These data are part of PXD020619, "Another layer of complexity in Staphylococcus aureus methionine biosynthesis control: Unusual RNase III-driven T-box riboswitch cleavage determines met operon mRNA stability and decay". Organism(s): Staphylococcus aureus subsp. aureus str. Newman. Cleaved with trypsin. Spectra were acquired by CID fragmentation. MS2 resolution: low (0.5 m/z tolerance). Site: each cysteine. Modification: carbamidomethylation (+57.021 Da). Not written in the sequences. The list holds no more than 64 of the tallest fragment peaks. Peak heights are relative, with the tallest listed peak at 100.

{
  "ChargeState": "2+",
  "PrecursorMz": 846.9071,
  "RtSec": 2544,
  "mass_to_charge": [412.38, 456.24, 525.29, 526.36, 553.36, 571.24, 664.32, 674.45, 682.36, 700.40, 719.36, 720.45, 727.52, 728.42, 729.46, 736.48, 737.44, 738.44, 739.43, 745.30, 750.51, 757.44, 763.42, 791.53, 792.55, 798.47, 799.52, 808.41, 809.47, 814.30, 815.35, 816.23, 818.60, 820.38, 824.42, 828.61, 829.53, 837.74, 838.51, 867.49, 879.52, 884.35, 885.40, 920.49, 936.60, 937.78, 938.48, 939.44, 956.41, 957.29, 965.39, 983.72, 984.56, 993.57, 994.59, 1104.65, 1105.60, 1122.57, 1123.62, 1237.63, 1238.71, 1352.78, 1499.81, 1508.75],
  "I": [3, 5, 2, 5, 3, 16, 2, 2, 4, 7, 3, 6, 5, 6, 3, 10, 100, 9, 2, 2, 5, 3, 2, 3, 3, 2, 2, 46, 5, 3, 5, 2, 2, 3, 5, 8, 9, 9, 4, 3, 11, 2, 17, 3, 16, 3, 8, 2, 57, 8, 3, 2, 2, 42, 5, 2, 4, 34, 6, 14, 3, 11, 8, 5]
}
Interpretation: GK(+8)FDDEGGAAPNNNLR(+10)
ID confidence: confident, 99%
Modified residues: a heavy SILAC label on K2 and a heavy SILAC label on R16; Molecular formula: C57[13C]12H107N17[15N]6O26; Monoisotopic mass: 1691.7982 Da; Explained intensity: 84%; Bond coverage: 13 of 15; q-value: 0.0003; Taxon: Staphylococcus aureus; Measured neutral mass: 1691.800 Da; Order not fixed by the main ion series: P11-N12, N14-L15
Matched peaks:
- y3, 412.38
- y4, 526.36
- y6, 737.44
- y7, 808.41
- y8, 879.52
- y9, 936.60
- y10, 993.57
- y11, 1122.57
- y12, 1237.63
- y13, 1352.78
- y14, 1499.81
- y14 2+, 750.51
- y15 2+, 818.60
- b4, 456.24
- b5, 571.24
- b6, 700.40
- b7, 757.44
- b8, 814.30
- b9, 885.40
- b10, 956.41
- b15, 1508.75
- y6-H2O, 719.36
- y6-NH3, 720.45
- y7-NH3, 791.53
- y11-H2O, 1104.65
- y11-NH3, 1105.60
- b5-H2O, 553.36
- b6-H2O, 682.36
- b9-H2O, 867.49
- b10-H2O, 938.48
- p-H2O 2+, 837.74
- y6 isotope, 738.44
- y7 isotope, 809.47
- y9 isotope, 937.78
- b10 isotope, 957.29
- y10 isotope, 994.59
- y11 isotope, 1123.62
- y12 isotope, 1238.71